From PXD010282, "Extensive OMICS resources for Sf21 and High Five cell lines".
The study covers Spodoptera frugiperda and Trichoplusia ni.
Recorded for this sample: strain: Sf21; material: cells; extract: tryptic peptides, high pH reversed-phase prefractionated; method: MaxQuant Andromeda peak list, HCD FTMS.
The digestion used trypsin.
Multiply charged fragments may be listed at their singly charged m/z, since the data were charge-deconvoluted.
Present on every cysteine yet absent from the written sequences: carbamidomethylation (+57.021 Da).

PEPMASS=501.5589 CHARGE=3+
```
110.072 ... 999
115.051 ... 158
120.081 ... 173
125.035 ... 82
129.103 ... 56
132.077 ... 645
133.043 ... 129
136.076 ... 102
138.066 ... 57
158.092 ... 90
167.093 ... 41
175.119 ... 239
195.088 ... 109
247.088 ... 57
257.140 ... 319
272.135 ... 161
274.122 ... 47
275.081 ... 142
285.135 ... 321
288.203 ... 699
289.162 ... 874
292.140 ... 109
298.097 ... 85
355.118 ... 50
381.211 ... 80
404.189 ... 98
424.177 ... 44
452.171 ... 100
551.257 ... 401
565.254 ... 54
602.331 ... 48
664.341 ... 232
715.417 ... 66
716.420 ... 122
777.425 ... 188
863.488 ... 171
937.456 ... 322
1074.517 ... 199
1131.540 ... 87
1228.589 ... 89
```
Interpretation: NCPGHCLIFDNR (possible); alternatively NCPGHCLLFDNR (possible)
These differ only by I and L, which have the same mass.
What each peak is under the best match:
110.072,imm. H
289.162,y2
551.257,y4
937.456,y7
175.119,y1
664.341,y5
1074.517,y8
777.425,y6
120.081,imm. F
272.135,y2-NH3
275.081,b2
133.043,imm. C(cam)
195.088,int. GH
292.140,int. PGH
452.171,int. CPGH
404.189,y3
158.092,y1-NH3
1228.589,y10
1131.540,y9
298.097,int. HC
247.088,a2
565.254,int. PGHCL
355.118,int. GHC
274.122,int. CL
167.093,int. GH-CO